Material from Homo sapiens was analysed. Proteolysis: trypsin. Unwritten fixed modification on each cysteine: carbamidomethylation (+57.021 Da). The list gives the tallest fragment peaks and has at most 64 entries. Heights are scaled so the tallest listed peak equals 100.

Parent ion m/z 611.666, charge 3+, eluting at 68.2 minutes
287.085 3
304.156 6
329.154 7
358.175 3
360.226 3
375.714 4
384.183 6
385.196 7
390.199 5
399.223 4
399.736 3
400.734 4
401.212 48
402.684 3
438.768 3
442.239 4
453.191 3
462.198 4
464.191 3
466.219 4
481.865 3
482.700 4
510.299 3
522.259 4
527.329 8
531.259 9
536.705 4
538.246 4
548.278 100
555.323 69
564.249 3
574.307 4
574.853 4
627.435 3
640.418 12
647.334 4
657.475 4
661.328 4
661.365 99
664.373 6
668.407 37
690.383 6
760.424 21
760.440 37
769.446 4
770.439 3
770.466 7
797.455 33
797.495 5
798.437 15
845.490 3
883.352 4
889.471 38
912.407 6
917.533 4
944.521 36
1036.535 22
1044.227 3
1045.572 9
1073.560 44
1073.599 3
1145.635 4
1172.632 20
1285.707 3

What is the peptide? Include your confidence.
1. RGDLIIEFEVIFPER: high

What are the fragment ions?
  304.156 y2
  329.154 b3
  360.226 internal VIF
  384.183 y3-NH3
  390.199 internal IEF
  399.223 b7^2
  401.212 y3
  442.239 b4
  527.329 a5
  531.259 y4-NH3
  548.278 y4
  555.323 b5
  661.365 y5
  668.407 b6
  760.440 y6
  797.455 b7
  889.471 y7
  944.521 b8
  1036.535 y8
  1073.560 b9
  1172.632 b10
  1285.707 b11